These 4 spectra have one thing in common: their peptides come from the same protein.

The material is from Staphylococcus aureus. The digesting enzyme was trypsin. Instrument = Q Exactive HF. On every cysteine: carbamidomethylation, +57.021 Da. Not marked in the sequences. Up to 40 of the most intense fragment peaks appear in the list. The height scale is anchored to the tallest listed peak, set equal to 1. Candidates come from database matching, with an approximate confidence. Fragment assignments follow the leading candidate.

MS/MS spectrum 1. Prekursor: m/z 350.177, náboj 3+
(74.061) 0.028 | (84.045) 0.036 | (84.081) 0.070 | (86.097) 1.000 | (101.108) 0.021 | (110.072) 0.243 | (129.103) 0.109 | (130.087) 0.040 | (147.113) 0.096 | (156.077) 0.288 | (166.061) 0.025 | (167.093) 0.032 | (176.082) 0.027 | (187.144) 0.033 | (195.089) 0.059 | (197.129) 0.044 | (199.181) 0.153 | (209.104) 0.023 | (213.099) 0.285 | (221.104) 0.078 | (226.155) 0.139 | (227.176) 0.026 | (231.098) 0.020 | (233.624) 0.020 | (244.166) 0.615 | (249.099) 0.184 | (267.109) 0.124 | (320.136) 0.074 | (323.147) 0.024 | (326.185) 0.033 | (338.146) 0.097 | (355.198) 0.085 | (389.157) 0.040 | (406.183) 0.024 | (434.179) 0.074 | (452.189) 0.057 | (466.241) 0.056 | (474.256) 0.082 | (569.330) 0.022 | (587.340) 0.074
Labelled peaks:
156.077 y1
213.099 y2
326.185 y3
267.109 b2
338.146 b3
452.189 b4
195.089 y2-H2O
466.241 y5-H2O
233.624 y5-H2O++
249.099 b2-H2O
320.136 b3-H2O
434.179 b4-H2O
209.104 internal HA
323.147 internal HAN
74.061 Imm-T
84.045 Imm-E-H2O
86.097 Imm-L/I
110.072 Imm-H
Likeliest peptide: EHANIGTIGH - firm

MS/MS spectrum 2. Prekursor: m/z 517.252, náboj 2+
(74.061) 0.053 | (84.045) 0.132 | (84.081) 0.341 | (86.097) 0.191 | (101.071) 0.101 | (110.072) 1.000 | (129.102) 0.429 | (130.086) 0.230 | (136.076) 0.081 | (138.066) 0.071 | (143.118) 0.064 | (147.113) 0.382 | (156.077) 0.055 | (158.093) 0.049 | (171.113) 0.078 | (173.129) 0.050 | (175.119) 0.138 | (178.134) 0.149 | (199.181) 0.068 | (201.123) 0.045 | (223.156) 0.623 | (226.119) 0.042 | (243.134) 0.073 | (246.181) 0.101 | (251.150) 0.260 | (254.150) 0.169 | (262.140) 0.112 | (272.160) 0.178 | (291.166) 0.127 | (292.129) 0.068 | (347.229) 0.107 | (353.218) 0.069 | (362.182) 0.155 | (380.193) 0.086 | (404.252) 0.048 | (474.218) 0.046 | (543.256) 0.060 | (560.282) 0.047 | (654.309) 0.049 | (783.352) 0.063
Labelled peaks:
147.113 y1
262.140 y2
654.309 y5
783.352 y6
251.150 b2
380.193 b3
543.256 b4
129.102 y1-H2O
130.086 y1-NH3
474.218 y4-NH3
362.182 b3-H2O
223.156 a2
243.134 internal IE
292.129 internal YQ
74.061 Imm-T
84.045 Imm-E-H2O
84.081 Imm-K-NH3
86.097 Imm-L/I
101.071 Imm-Q
110.072 Imm-H
136.076 Imm-Y
Likeliest peptide: HIEYQTDK - firm

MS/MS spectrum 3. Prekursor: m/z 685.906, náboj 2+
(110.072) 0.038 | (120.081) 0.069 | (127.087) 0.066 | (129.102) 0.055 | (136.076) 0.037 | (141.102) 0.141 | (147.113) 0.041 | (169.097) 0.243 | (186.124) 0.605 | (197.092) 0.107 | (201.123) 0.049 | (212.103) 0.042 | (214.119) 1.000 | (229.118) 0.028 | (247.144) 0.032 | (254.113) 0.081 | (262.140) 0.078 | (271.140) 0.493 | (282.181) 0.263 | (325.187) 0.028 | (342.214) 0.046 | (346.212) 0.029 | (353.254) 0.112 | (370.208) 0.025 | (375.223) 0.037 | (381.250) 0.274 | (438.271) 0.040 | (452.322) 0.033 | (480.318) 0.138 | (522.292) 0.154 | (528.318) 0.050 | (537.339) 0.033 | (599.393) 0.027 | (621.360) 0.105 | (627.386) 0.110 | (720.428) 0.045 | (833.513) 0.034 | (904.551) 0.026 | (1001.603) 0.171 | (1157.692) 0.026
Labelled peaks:
147.113 y1
262.140 y2
375.223 y3
522.292 y4
621.360 y5
720.428 y6
833.513 y7
904.551 y8
1001.603 y9
1157.692 y11
214.119 b2
271.140 b3
370.208 b4
129.102 y1-H2O
197.092 b2-NH3
254.113 b3-NH3
186.124 a2
342.214 a4
141.102 internal PA-CO
169.097 internal PA
201.123 internal LN[+0.9840]-CO
229.118 internal LN[+0.9840]
247.144 internal VF
282.181 internal PAL
325.187 internal GVPA
346.212 internal VVF
381.250 internal VPAL
480.318 internal PALVV
627.386 internal PALVVF
120.081 Imm-F
Likeliest peptide: NVGVPALVVFLN[+0.9840]K - firm

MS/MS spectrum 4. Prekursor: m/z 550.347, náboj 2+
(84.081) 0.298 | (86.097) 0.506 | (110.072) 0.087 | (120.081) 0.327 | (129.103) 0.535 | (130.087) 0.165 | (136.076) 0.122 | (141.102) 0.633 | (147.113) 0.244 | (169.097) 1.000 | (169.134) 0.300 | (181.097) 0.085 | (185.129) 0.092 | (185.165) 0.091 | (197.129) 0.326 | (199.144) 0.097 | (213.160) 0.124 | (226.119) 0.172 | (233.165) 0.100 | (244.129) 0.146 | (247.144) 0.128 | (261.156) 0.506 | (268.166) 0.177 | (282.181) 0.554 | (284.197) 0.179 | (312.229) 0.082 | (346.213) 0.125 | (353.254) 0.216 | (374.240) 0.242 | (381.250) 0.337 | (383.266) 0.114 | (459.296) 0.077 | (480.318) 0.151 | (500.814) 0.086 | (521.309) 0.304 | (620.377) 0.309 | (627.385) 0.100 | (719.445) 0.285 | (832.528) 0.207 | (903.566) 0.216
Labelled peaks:
147.113 y1
261.156 y2
374.240 y3
521.309 y4
620.377 y5
719.445 y6
832.528 y7
903.566 y8
500.814 y9++
197.129 b2
268.166 b3
381.250 b4
480.318 b5
129.103 y1-H2O
130.087 y1-NH3
244.129 y2-NH3
169.134 a2
353.254 a4
141.102 internal PA-CO
169.097 internal PA
185.129 internal AL
185.165 internal LV-CO
199.144 internal VV
213.160 internal LV
247.144 internal VF
282.181 internal PAL
284.197 internal ALV
312.229 internal LVV
346.213 internal VVF
383.266 internal ALVV
459.296 internal LVVF
627.385 internal PALVVF
84.081 Imm-K-NH3
86.097 Imm-L/I
120.081 Imm-F
Likeliest peptide: VPALVVFLNK - firm

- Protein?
  Elongation factor Tu (tuf, P64028).

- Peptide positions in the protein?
  EHANIGTIGH (11-20), HIEYQTDK (67-74), NVGVPALVVFLNK (125-137), VPALVVFLNK (128-137).

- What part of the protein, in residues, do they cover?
  That is 31 of 394 residues, so 8%.